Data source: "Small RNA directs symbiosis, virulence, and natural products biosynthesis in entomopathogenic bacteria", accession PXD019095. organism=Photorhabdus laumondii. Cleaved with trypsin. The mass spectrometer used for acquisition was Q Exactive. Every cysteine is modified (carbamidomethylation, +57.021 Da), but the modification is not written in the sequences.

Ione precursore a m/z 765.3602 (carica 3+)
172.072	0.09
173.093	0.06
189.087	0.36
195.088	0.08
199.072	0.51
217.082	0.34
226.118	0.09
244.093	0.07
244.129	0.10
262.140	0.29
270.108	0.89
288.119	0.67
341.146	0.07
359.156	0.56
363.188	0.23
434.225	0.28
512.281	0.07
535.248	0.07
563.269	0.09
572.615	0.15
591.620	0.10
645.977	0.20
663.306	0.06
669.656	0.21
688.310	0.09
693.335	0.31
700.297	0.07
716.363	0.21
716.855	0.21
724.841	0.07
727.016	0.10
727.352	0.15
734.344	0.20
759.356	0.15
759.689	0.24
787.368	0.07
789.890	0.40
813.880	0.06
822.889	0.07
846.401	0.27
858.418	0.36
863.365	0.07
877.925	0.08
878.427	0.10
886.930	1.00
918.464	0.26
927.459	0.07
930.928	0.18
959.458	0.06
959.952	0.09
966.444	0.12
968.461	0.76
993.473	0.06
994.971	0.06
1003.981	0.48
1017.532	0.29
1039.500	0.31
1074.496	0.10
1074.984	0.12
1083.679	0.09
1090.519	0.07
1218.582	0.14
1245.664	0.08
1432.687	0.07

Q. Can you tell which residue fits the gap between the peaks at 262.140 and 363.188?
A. With a residue mass of 101.048, threonine (T) matches the gap of 101.048.

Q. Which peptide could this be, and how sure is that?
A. DTAAYGHFGRPQFPWEATDK, very high, 99%

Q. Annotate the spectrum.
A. 262.140 [y2]; 363.188 [y3]; 434.225 [y4]; 563.269 [y5]; 846.401 [y7]; 993.473 [y8]; 1218.582 [y10]; 716.363 [y12++]; 789.890 [y13++]; 858.418 [y14++]; 886.930 [y15++]; 968.461 [y16++]; 1003.981 [y17++]; 669.656 [y17+++]; 1039.500 [y18++]; 693.335 [y18+++]; 727.016 [y19+++]; 217.082 [b2]; 288.119 [b3]; 359.156 [b4]; 863.365 [b8]; 724.841 [b13++]; 930.928 [b16++]; 966.444 [b17++]; 244.129 [y2-H2O]; 173.093 [y3-H2O++]; 877.925 [y15-H2O++]; 959.458 [y16-H2O++]; 959.952 [y16-NH3++]; 994.971 [y17-H2O++]; 199.072 [b2-H2O]; 270.108 [b3-H2O]; 341.146 [b4-H2O]; 189.087 [a2]; 759.356 [prec-H2O+++]; 759.689 [prec-NH3+++]; 195.088 [internal GH]; 226.118 [internal PQ]; 700.297 [internal PWEATD]; 716.855 [y12++ iso1]; 727.352 [y19+++ iso1]; 878.427 [y15-H2O++ iso1]